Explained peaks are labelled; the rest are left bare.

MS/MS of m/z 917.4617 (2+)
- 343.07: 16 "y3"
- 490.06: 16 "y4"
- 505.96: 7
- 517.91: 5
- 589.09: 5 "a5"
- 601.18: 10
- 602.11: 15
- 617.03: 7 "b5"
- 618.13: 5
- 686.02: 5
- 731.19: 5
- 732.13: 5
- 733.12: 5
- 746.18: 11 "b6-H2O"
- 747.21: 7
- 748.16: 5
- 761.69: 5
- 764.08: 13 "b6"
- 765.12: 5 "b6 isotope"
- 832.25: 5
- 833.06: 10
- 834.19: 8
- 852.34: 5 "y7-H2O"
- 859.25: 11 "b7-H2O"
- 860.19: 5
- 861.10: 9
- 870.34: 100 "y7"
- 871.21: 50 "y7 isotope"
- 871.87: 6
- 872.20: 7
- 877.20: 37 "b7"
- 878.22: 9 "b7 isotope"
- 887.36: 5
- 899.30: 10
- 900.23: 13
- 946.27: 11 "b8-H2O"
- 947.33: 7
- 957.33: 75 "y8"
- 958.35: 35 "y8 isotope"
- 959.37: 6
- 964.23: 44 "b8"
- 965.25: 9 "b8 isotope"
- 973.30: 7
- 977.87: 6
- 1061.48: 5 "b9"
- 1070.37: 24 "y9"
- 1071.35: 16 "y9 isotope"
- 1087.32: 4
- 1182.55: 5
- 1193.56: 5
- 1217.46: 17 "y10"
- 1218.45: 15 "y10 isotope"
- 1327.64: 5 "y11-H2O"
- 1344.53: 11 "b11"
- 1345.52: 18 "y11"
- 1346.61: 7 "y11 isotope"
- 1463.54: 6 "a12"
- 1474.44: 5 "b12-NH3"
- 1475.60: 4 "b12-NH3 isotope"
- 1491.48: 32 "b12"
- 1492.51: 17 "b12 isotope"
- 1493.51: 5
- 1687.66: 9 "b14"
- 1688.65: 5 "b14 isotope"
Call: EMVEQFISPPWFPVK
Confidence: 99%
Precursor error: -4.5 ppm | Bonds covered: 9 of 14 | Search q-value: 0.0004

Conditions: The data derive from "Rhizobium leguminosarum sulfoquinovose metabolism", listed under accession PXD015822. The sample originates from Rhizobium cf. leguminosarum. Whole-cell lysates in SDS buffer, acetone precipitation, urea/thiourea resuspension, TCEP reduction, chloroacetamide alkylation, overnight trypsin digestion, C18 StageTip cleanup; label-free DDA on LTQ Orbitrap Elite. Sample details: material: whole cell lysate; treatment: sulfoquinovose. Digest: trypsin. MS2 spectra: CID, acquired on LTQ Orbitrap Elite. Fragment masses are of low resolution, good to about 0.5 m/z.